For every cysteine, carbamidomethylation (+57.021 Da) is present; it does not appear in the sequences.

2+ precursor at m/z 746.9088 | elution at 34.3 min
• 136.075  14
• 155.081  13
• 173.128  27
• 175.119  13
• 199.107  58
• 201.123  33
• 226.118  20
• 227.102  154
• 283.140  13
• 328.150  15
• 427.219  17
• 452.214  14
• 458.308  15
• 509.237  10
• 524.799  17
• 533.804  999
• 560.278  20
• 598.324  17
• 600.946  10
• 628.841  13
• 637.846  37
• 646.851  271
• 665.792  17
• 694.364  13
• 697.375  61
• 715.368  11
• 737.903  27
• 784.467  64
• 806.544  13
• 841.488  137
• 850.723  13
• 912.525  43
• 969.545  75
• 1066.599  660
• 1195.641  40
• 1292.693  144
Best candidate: VTPEPGAGPTQGLLR - 0.99
Calculated monoisotopic mass: 1491.8045 Da; Mass error: -1.0 ppm; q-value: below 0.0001; Source protein: Transcriptional repressor p66-alpha (GATAD2A, Q86YP4); Taxon: Homo sapiens; Residues whose order the peaks leave open: P9-Q11, G12-L14
Annotation: 533.804 -> y11^2+, 1066.599 -> y11, 646.851 -> y13^2+, 227.102 -> int PE, 1292.693 -> y13, 841.488 -> y8, 969.545 -> y10, 784.467 -> y7, 697.375 -> y14^2+, 199.107 -> int TP, 912.525 -> y9, 1195.641 -> y12, 637.846 -> y13-H2O^2+, 201.123 -> b2, 173.128 -> a2, 737.903 -> precursor-H2O^2+, 226.118 -> int PGA, 524.799 -> y11-H2O^2+, 427.219 -> b4, 598.324 -> y12^2+, 458.308 -> y4, 328.150 -> int TPE, 452.214 -> int PEPGA, 175.119 -> y1, 283.140 -> int PGAG, 155.081 -> int PG, 509.237 -> int PEPGAG

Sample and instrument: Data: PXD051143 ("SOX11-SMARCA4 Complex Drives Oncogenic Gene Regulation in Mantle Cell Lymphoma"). The sample under study is from Homo sapiens. Conditions of this sample: strain: JVM2; material: nuclear protein extract; genotype: BioID2-SOX11 fusion; treatment: doxycycline 0.1 ug/mL and biotin 50 uM; time: 24 h; extract: streptavidin pull-down of biotinylated proteins. Proteolysis: trypsin. How were the spectra acquired? On Orbitrap Fusion Lumos, using HCD.